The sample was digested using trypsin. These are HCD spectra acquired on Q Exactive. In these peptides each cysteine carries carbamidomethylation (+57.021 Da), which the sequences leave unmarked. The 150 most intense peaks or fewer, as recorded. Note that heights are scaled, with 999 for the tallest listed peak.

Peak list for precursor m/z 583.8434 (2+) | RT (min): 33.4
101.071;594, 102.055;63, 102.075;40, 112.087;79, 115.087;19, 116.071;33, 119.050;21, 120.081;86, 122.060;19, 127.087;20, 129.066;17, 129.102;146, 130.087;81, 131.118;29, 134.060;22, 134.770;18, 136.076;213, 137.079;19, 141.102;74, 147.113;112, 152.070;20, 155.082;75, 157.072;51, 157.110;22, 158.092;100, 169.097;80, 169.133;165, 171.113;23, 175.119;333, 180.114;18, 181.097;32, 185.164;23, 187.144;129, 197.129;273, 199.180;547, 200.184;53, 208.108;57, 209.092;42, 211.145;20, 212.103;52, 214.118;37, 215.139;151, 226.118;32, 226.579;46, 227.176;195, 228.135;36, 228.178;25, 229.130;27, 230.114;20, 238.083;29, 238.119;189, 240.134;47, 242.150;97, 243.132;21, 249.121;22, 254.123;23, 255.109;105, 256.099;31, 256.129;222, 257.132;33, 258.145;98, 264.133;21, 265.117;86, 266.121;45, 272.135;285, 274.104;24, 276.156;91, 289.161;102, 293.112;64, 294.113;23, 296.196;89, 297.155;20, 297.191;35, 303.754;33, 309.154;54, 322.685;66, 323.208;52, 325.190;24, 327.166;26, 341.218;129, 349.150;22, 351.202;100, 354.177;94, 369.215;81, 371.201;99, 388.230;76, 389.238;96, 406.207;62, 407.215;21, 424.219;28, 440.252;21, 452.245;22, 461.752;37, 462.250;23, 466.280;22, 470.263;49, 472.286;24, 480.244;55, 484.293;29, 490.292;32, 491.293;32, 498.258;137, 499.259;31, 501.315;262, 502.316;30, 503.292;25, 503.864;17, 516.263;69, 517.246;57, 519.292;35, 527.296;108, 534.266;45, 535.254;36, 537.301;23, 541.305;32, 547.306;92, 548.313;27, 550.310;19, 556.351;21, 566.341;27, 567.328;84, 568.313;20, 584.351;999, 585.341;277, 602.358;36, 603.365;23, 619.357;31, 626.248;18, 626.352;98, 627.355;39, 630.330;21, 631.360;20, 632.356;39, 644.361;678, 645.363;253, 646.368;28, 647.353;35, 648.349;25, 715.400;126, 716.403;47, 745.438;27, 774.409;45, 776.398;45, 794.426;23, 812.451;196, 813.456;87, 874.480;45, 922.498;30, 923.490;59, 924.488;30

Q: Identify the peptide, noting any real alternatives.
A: LLQPAPGTIEK
Estimated confidence: near certain

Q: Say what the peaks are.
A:
101.071 → immonium Q
102.055 → immonium E
102.075 → immonium Q M+1
129.102 → y1-H2O
130.087 → y1-NH3
147.113 → y1
199.180 → a2
200.184 → a2 M+1
226.118 → internal APG
227.176 → b2
228.178 → b2 M+1
238.119 → internal PGT-H2O
256.129 → internal PGT
257.132 → internal PGT M+1
258.145 → y2-H2O
276.156 → y2
297.155 → internal QPA
322.685 → y6²⁺
327.166 → internal APGT
369.215 → internal PGTI
389.238 → y3
424.219 → internal PAPGT
461.752 → y9-H2O²⁺
462.250 → y9-H2O²⁺ M+1
490.292 → y4
498.258 → internal PGTIE
499.259 → internal PGTIE M+1
527.296 → y10²⁺
537.301 → internal PAPGTI
547.306 → y5
548.313 → y5 M+1
626.352 → y6-H2O
627.355 → y6-H2O M+1
644.361 → y6
645.363 → y6 M+1
646.368 → y6 M+2
715.400 → y7
716.403 → y7 M+1
812.451 → y8
813.456 → y8 M+1
922.498 → y9-H2O
923.490 → y9-NH3
924.488 → y9-NH3 M+1

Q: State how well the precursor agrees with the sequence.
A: Theoretical m/z = 583.8426, thus error = +1.3 ppm.

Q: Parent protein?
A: Phosrestin-1 (Arr2, P19107), residues 345 to 355.

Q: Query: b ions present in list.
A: b2.

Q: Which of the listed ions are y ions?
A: y1, y2, y3, y4, y5, y6, y7, y8 and y10.